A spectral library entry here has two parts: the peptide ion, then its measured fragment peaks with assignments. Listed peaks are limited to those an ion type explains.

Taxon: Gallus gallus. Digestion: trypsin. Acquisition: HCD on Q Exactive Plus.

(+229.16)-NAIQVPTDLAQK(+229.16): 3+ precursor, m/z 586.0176
101.071	13	imm(Q)
171.112	8	int PT-CO
181.096	5	int PT-H2O
199.107	6	int PT
201.123	3	int DL-CO
229.118	4	int DL
230.170	32	tag ion
252.671	4	y_2++
296.124	16	int PTD-H2O
314.134	40	int PTD
344.211	7	b_1+
376.275	51	y_1+
387.254	6	a_2+
415.249	38	b_2+
427.217	6	int PTDL
486.320	5	y_2-H2O+
487.306	14	y_2-NH3+
500.336	6	a_3+
501.289	4	y_7++
504.333	48	y_2+
528.333	45	b_3+
558.346	4	y_3-NH3+
575.370	43	y_3+
628.396	9	a_4+
656.391	100	b_4+
688.456	14	y_4+
727.463	7	a_5+
755.460	57	b_5+
803.478	10	y_5+
904.523	10	y_6+
984.553	3	y_7-NH3+
1001.578	14	y_7+
1068.589	8	b_8+
ID confidence: 99%

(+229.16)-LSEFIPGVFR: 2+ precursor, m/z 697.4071
102.055	5	imm(E)
120.081	35	imm(F)
155.082	13	int PG
157.108	4	y_1-H2O+
158.092	11	y_1-NH3+
175.119	69	y_1+
211.143	5	int IP
230.170	100	tag ion
254.150	17	int PGV
305.160	15	y_2-NH3+
315.258	25	a_1+
322.189	4	y_2+
343.254	28	b_1+
401.221	6	int PGVF
430.286	11	b_2+
477.230	4	int SEFI
531.334	10	a_3+
558.302	25	y_5-NH3+
559.326	33	b_3+
575.330	28	y_5+
688.394	20	precursor-H2O++
706.395	73	b_4+
791.489	16	a_5+
819.481	57	b_5+
835.481	17	y_7+
964.520	9	y_8+
973.554	19	b_7+
1051.556	57	y_9+
ID confidence: 99%

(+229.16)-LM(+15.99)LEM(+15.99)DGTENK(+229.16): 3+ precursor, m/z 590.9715
102.055	21	imm(E)
141.065	7	int GT-H2O
159.076	7	int GT
203.102	6	int TE-CO
213.087	11	int TE-H2O
230.170	86	tag ion
231.097	5	int TE
263.069	14	int M(+15.99)D
315.259	8	a_1+
343.253	30	b_1+
376.274	54	y_1+
426.291	16	b_2-CH4SO+
473.291	20	y_2-NH3+
490.320	100	y_2+
539.372	17	b_3-CH4SO+
575.377	24	a_3+
601.346	21	y_3-H2O+
602.338	9	y_3-NH3+
603.372	44	b_3+
619.359	46	y_3+
668.417	35	b_4-CH4SO+
720.407	15	y_4+
732.415	55	b_4+
759.412	11	y_5-H2O+
777.426	12	y_5+
815.453	8	b_5-CH4SO+
892.450	8	y_6+
930.481	11	b_6-CH4SO+
994.465	8	b_6+
ID confidence: 99%

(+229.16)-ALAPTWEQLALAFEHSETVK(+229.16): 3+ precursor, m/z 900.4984
101.071	17	imm(Q)
102.055	9	imm(E)
110.071	51	imm(H)
120.080	12	imm(F)
159.091	58	imm(W)
185.128	10	int LA
225.097	9	int HS
230.169	38	tag ion
240.096	15	int EQ-H2O
256.165	7	int ALA
258.107	27	int EQ
267.108	9	int EH
273.210	11	a_1+
301.207	30	b_1+
316.128	14	int WE
376.274	53	y_1+
386.295	10	a_2+
414.289	46	b_2+
444.185	12	int WEQ
456.258	19	y_6-H2O++
457.330	8	a_3+
465.264	40	y_6++
475.342	23	y_2+
485.325	100	b_3+
514.226	8	int PTWE
576.389	38	y_3+
603.316	11	y_8++
638.832	15	y_9++
642.283	20	int PTWEQ
665.416	16	b_5-H2O+
683.425	77	b_5+
705.432	42	y_4+
792.463	94	y_5+
869.500	55	b_6+
929.521	64	y_6+
998.542	47	b_7+
1058.558	30	y_7+
1108.083	8	y_17++
1126.604	39	b_8+
1205.630	31	y_8+
1239.688	11	b_9+
1276.671	38	y_9+
1310.737	25	b_10+
1460.781	20	y_11+
ID confidence: 99%

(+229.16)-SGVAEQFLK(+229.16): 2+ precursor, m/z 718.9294
102.055	3	imm(E)
120.080	9	imm(F)
230.169	100	tag ion
289.207	7	a_1+
317.201	17	b_1+
374.224	30	b_2+
376.275	76	y_1+
445.297	26	a_3+
473.291	33	b_3+
489.359	33	y_2+
516.335	7	a_4+
544.327	25	b_4+
636.425	31	y_3+
673.367	35	b_5+
709.919	26	precursor-H2O++
747.465	8	y_4-NH3+
764.486	26	y_4+
773.435	9	a_6+
801.426	42	b_6+
893.526	18	y_5+
948.495	41	b_7+
964.565	30	y_6+
1061.581	25	b_8+
1063.633	7	y_7+
1120.649	13	y_8+
ID confidence: 99%

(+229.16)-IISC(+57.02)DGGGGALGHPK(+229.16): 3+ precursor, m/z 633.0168
110.071	47	imm(H)
167.092	10	int GH-CO
195.088	8	int GH
230.170	21	tag ion
237.168	2	y_2++
305.697	6	y_3++
308.172	3	int LGH
315.257	3	a_1+
334.207	2	y_4++
343.254	10	b_1+
376.276	12	y_1+
390.749	3	y_5++
426.269	2	y_6++
456.338	12	b_2+
473.328	100	y_2+
540.312	2	y_10++
543.370	4	b_3+
610.382	4	y_3+
667.408	10	y_4+
703.398	3	b_4+
712.854	2	b_13++
780.492	3	y_5+
818.425	10	b_5+
875.444	2	b_6+
932.472	2	b_7+
989.487	2	b_8+
1046.510	12	b_9+
1089.553	4	a_10+
1117.550	17	b_10+
1230.636	8	b_11+
1287.654	13	b_12+
ID confidence: 99%